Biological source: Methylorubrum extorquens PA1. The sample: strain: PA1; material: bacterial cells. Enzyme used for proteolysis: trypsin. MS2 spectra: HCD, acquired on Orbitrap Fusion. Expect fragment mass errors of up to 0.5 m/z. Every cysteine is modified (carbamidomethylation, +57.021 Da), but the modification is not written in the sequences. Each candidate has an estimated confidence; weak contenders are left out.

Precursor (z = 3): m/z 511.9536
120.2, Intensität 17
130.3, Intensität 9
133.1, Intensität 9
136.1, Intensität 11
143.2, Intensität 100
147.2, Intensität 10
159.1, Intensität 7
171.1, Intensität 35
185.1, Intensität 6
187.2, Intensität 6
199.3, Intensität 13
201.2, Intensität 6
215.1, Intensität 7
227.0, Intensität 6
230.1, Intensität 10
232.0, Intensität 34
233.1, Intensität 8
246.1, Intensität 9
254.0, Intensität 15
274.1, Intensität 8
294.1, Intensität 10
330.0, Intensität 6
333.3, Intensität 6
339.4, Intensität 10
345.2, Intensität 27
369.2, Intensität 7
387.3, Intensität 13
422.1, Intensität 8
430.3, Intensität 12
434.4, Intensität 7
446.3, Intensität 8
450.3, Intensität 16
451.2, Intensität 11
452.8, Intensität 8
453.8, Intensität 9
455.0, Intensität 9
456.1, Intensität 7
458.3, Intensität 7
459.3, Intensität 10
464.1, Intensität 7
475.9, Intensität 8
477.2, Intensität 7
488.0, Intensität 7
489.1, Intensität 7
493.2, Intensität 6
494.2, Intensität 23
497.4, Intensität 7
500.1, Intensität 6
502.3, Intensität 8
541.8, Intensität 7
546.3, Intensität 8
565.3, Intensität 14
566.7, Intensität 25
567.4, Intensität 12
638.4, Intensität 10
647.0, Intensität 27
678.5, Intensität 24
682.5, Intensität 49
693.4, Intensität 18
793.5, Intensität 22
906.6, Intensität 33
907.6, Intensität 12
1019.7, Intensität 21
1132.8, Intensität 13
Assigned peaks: 147.2 -> y1, 294.1 -> y2, 450.3 -> y3, 565.3 -> y4, 678.5 -> y5, 793.5 -> y6, 906.6 -> y7, 453.8 -> y7^2+, 1019.7 -> y8, 1132.8 -> y9, 647.0 -> y10^2+, 682.5 -> y11^2+, 493.2 -> y12^3+, 171.1 -> b2, 497.4 -> b5-H2O, 143.2 -> a2, 120.2 -> immonium F, 907.6 -> y7 M+1
Peptide matches:
* GLACLLLDIDRFK (0.99)
Molecular formula: C69H116N18O19S | Theoretical neutral mass: 1532.8385 Da | Neutral mass: 1532.839 Da | Order taken from the database: none